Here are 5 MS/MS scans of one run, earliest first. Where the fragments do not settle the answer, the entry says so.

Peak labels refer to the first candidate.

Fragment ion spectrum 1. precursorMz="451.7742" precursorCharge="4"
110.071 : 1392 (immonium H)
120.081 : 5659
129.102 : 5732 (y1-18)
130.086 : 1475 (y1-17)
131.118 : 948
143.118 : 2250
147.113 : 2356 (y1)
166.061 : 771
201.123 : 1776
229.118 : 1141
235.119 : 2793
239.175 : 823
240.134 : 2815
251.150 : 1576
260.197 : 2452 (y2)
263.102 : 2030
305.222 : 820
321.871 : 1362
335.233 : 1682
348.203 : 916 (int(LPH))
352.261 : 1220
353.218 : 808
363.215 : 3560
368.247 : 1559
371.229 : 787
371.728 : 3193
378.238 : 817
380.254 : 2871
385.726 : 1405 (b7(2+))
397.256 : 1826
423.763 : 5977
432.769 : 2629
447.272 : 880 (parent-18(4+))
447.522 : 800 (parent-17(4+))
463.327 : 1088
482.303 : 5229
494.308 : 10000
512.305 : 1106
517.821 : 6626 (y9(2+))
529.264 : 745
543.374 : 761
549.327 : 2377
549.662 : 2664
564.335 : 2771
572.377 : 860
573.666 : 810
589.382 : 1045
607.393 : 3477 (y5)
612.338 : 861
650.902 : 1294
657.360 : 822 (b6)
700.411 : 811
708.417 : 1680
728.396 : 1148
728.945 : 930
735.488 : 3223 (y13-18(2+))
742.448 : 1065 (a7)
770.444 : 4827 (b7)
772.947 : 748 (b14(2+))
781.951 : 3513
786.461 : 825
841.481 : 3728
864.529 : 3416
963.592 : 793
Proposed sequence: [Carbamidomethyl]-SGDKVLILSNLPHILK 0.20 / SGDK[Carbamidomethyl]VLILSNLPHILK 0.10 / SGD[Carbamidomethyl]KVLILSNLPHILK 0.05 / something else 0.65
The peaks do not settle the modification site.

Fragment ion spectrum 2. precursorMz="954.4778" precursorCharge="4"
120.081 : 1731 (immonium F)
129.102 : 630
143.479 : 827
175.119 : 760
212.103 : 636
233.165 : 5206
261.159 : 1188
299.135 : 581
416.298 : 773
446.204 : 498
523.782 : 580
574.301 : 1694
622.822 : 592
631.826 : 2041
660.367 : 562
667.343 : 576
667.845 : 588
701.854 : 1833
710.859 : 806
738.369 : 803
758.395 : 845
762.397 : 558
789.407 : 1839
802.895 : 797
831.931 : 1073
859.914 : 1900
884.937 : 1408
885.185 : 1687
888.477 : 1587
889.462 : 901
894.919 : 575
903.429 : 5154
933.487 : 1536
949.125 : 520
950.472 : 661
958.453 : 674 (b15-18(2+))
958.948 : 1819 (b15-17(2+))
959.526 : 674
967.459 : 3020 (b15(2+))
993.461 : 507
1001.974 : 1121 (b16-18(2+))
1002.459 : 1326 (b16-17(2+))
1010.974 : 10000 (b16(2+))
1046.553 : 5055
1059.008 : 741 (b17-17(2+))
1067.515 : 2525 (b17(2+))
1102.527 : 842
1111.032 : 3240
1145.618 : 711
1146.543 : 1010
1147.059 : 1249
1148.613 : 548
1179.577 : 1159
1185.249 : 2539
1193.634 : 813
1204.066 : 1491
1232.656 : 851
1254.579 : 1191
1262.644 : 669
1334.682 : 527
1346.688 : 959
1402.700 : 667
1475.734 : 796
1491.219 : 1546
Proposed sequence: FFKIWHGEINKIC[Carbamidomethyl]MESLFLEPSWSSSAAVIMR selected as M+1 0.50 / LIDFQMIHFGLAATDLARVM[Oxidation]NTC[Carbamidomethyl]LSPEERHANK 0.05 / something else 0.45
The fragments do not clearly separate these candidates.

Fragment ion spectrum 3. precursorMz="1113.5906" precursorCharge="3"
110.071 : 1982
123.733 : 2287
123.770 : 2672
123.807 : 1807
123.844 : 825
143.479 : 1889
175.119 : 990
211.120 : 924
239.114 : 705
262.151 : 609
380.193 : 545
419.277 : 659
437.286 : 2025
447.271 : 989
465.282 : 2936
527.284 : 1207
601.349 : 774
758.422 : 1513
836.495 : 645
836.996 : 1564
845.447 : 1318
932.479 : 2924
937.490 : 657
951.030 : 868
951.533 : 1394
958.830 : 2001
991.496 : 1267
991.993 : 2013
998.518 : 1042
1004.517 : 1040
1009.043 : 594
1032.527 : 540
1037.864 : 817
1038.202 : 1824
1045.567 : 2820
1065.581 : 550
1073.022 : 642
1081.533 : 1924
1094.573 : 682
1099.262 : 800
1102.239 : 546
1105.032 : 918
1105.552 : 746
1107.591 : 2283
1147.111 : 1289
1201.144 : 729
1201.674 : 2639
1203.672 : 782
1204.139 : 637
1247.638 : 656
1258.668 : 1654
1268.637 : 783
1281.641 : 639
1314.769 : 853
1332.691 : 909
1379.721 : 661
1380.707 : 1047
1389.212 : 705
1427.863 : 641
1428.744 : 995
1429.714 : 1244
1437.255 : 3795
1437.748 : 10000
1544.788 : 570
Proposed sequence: unassigned

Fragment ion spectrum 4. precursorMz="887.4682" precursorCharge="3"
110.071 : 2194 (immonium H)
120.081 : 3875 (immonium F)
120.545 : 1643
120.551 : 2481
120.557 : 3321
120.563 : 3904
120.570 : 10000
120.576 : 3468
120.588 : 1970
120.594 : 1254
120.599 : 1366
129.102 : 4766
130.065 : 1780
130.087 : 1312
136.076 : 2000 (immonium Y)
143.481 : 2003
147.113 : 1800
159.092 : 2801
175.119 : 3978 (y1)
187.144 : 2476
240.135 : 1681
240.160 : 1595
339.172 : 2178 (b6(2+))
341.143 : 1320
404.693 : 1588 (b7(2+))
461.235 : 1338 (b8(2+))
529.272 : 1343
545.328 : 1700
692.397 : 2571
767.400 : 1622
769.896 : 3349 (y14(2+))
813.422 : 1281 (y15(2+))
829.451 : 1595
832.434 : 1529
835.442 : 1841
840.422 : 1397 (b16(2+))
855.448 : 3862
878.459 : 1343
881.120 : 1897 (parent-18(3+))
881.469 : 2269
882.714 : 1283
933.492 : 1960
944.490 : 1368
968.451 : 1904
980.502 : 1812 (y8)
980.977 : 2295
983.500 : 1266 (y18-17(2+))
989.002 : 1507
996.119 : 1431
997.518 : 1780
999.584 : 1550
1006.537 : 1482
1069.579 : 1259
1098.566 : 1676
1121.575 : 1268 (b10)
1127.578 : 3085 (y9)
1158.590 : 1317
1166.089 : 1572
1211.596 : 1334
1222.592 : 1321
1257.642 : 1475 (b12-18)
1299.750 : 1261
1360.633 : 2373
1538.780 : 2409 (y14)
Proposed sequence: HTTTHVMIISPGSGLFDVDYSLLR selected as M+1 0.60 / something else 0.40

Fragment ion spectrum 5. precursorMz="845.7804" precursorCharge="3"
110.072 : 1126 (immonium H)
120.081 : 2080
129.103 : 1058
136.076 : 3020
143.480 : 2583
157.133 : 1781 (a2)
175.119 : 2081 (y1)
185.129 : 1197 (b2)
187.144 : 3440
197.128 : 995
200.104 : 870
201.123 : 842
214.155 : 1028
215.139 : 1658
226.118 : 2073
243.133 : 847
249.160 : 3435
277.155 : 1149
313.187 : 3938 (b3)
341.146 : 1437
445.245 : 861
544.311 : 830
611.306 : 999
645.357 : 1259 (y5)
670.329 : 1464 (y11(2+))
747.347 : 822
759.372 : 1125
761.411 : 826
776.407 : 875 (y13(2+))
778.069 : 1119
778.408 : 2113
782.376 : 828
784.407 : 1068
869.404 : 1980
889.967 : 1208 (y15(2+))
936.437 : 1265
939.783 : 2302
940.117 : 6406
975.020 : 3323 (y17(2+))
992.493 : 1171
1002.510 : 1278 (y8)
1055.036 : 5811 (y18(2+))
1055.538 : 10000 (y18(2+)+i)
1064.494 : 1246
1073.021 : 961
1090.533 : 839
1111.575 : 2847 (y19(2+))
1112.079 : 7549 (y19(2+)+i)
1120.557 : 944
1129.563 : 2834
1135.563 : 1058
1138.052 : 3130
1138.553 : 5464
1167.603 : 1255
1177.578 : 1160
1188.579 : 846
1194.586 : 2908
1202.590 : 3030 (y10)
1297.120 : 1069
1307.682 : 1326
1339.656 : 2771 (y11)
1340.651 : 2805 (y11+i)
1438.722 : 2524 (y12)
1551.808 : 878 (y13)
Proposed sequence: LAQIC[Carbamidomethyl]GLNLIVHAEELDELVER selected as M+1 0.99
Formula: C110H184N30O36S
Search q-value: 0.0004
Residues the ladder does not order: L1-A2, G6-L7, N8-L9, A13-E14, E15-D17, E18-E21

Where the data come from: The peptides come from proteins digested with trypsin. Instrument of acquisition: Orbitrap Ascend.